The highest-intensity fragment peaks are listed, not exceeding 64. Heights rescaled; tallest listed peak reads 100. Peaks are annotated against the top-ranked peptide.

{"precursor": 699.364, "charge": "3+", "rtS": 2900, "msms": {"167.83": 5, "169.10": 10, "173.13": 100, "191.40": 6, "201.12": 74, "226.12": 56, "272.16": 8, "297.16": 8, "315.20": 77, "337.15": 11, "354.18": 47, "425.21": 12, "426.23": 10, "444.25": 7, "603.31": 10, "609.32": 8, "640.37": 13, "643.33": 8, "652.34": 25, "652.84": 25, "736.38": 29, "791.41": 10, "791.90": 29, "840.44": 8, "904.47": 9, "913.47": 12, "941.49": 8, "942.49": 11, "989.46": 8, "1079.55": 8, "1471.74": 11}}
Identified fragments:
y_3 +PAK: 315.20
y_4 +E: 444.25
y_6 +PV: 640.37
y_8 +EA: 840.44
y_9 +T: 941.49
y_12 2+ +PQH: 652.34
y_14 +PA: 1471.74
y_14 2+: 736.38
b_2 +TV: 201.12
b_3 +A: 272.16
y_4-H2O: 426.23
y_12-H2O 2+: 643.33
y_15-H2O 2+: 791.41
y_15-NH3 2+: 791.90
a_2: 173.13
int(AP): 169.10
int(PQ): 226.12
int(APQ): 297.16
int(PQQ): 354.18
int(APQQ): 425.21
y_12 2+ isotope: 652.84
Likeliest peptide: TVAPQQPAPQHTEAPVEPAK (90%)
Modified residues: none; Formula: C92H146N26O30; Share of listed intensity explained: 87%; From protein: Ribonuclease E (rne, Q9HZM8); Taxon: Pseudomonas aeruginosa; Measured neutral mass: 2095.070 Da; Residues whose order the peaks leave open: T1-V2, P4-Q6, P7-A8, P9-H11, E13-A14, P15-V16, P18-K20

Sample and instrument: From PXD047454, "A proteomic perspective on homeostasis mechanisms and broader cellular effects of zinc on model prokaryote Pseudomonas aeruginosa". This one is from Pseudomonas aeruginosa PAO1. Recorded for this sample: material: cells; medium: M9 minimal medium; time: 16 h (mid-log phase). The digest was prepared with trypsin. Spectra were acquired on Q Exactive.